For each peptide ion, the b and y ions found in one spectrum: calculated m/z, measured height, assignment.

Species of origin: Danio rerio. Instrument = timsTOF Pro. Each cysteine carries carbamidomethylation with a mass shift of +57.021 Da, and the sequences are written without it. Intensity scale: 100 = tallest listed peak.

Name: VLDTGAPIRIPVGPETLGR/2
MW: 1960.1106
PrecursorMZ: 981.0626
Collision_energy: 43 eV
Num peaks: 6
446.272 100 y4
557.293 61 b6
729.389 61 y7
925.510 46 y9
1036.615 22 b10
1038.594 17 y10

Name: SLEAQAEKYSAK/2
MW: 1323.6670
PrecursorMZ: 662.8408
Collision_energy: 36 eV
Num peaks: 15
201.123 4 b2
305.182 75 y3
330.166 100 b3
401.203 12 b4
468.245 33 y4
529.262 20 b5
596.340 27 y5
600.299 48 b6
725.383 31 y6
729.341 24 b7
796.420 52 y7
924.479 70 y8
995.516 41 y9
1107.532 21 b10
1124.558 24 y10

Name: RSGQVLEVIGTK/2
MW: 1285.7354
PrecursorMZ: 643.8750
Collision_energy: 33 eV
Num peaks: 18
244.140 12 b2
248.160 31 y2
301.162 22 b3
305.182 78 y3
418.266 51 y4
429.220 38 b4
517.334 15 y5
528.289 35 b5
641.373 38 b6
646.377 24 y6
759.461 24 y7
770.416 100 b7
858.529 5 y8
869.484 33 b8
982.568 29 b9
1039.589 30 b10
1130.642 22 y11
1140.637 11 b11

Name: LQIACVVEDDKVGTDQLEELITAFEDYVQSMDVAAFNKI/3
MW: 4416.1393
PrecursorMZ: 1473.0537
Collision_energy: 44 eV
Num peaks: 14
260.197 45 y2
374.240 16 y3
521.308 100 y4
586.302 16 b5
592.345 38 y5
636.319 100 b11^2+
663.382 72 y6
762.451 36 y7
877.478 55 y8
1007.494 95 b18^2+
1024.985 16 y18^2+
1223.609 50 y11
1267.112 64 y22^2+
1445.197 75 y25^2+

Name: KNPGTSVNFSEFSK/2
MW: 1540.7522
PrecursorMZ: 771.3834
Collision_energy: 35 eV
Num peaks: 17
243.145 61 b2
340.198 48 b3
381.213 100 y3
498.267 41 b5
510.256 61 y4
585.299 75 b6
597.288 64 y5
744.356 20 y6
858.399 36 y7
945.479 41 b9
957.468 16 y8
1032.511 62 b10
1044.500 96 y9
1145.547 46 y10
1299.622 48 y12
1308.622 75 b12
1413.664 36 y13

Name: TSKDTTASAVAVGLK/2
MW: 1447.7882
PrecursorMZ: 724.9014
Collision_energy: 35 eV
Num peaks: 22
260.197 4 y2
317.182 17 b3
317.218 25 y3
416.287 33 y4
432.209 100 b4
487.324 28 y5
533.257 30 b5
586.392 15 y6
634.304 11 b6
657.429 24 y7
705.341 23 b7
744.461 29 y8
792.373 10 b8
815.499 43 y9
863.411 14 b9
916.546 25 y10
962.479 4 b10
1017.594 10 y11
1033.516 3 b11
1132.584 8 b12
1132.621 9 y12
1189.606 4 b13

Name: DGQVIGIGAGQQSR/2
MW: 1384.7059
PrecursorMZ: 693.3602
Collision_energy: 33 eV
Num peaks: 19
262.151 8 y2
301.114 69 b3
390.210 3 y3
400.183 58 b4
513.267 16 b5
518.268 4 y4
570.288 15 b6
575.290 19 y5
646.327 16 y6
683.372 13 b7
703.348 100 y7
740.394 10 b8
811.431 3 b9
816.432 11 y8
868.452 5 b10
873.454 35 y9
986.538 19 y10
996.511 5 b11
1085.606 3 y11

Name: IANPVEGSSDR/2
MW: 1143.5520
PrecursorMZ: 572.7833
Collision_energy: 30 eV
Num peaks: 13
290.146 12 y2
299.171 21 b3
377.178 29 y3
396.224 21 b4
464.210 12 y4
495.293 7 b5
521.231 100 y5
624.335 9 b6
650.274 43 y6
749.342 25 y7
846.395 23 y8
960.438 23 y9
1031.475 15 y10

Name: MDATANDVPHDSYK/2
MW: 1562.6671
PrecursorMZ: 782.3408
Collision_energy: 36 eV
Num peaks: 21
247.075 22 b2
310.176 28 y2
318.112 100 b3
397.208 67 y3
419.159 46 b4
490.197 62 b5
512.235 55 y4
604.240 24 b6
649.294 27 y5
719.266 42 b7
746.347 41 y6
818.335 41 b8
845.415 36 y7
915.388 5 b9
960.442 43 y8
1052.447 5 b10
1074.485 27 y9
1145.522 14 y10
1167.474 10 b11
1246.570 27 y11
1317.607 12 y12

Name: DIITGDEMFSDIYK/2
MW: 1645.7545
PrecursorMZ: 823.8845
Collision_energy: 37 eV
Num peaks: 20
229.118 54 b2
310.176 75 y2
342.202 100 b3
423.260 82 y3
443.250 55 b4
500.271 9 b5
538.287 32 y4
615.298 11 b6
625.319 32 y5
744.341 17 b7
772.388 50 y6
875.382 37 b8
903.428 40 y7
1022.450 11 b9
1032.471 15 y8
1109.482 10 b10
1147.498 35 y9
1204.519 23 y10
1305.567 22 y11
1418.651 7 y12

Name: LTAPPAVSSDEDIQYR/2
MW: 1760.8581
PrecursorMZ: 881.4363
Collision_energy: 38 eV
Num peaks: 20
286.176 30 b3
338.182 100 y2
383.229 37 b4
466.241 69 y3
480.282 52 b5
551.319 34 b6
579.325 87 y4
650.387 92 b7
694.352 27 y5
737.419 34 b8
823.394 93 y6
824.451 93 b9
938.421 70 y7
939.478 42 b10
1025.453 14 y8
1112.485 27 y9
1211.554 59 y10
1282.591 13 y11
1379.644 13 y12
1476.697 27 y13

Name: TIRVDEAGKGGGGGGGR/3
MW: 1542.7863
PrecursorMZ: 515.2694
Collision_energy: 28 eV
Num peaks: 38
186.124 2 b3^2+
215.139 2 b2
232.140 1 y2
289.162 2 y3
293.171 2 b5^2+
346.183 5 y4
351.686 5 y9^2+
357.693 2 b6^2+
371.240 4 b3
380.196 6 y10^2+
403.205 11 y5
415.715 6 y11^2+
460.226 14 y6
470.309 2 b4
480.236 5 y12^2+
485.769 2 b9^2+
514.280 7 b10^2+
517.248 24 y7
537.750 3 y13^2+
542.791 6 b11^2+
571.302 1 b12^2+
574.269 100 y8
585.336 19 b5
587.284 3 y14^2+
628.323 2 b14^2+
656.834 4 b15^2+
665.335 5 y15^2+
685.345 2 b16^2+
702.364 3 y9
714.378 17 b6
721.877 2 y16^2+
759.386 4 y10
785.415 14 b7
830.423 2 y11
842.437 22 b8
959.465 2 y12
970.532 3 b9
1074.492 1 y13

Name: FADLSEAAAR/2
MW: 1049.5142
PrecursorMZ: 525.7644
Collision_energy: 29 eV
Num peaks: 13
219.113 11 b2
246.156 12 y2
317.193 8 y3
334.140 87 b3
388.230 56 y4
447.224 8 b4
517.273 74 y5
534.256 3 b5
604.305 100 y6
663.298 16 b6
717.389 20 y7
832.416 42 y8
903.453 14 y9

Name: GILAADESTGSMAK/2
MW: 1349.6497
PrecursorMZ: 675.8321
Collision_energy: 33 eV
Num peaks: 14
284.197 47 b3
349.190 73 y3
355.234 65 b4
426.271 26 b5
436.222 56 y4
493.244 43 y5
594.292 32 y6
670.341 57 b7
681.324 55 y7
810.366 80 y8
925.393 71 y9
996.430 100 y10
1067.467 35 y11
1180.551 11 y12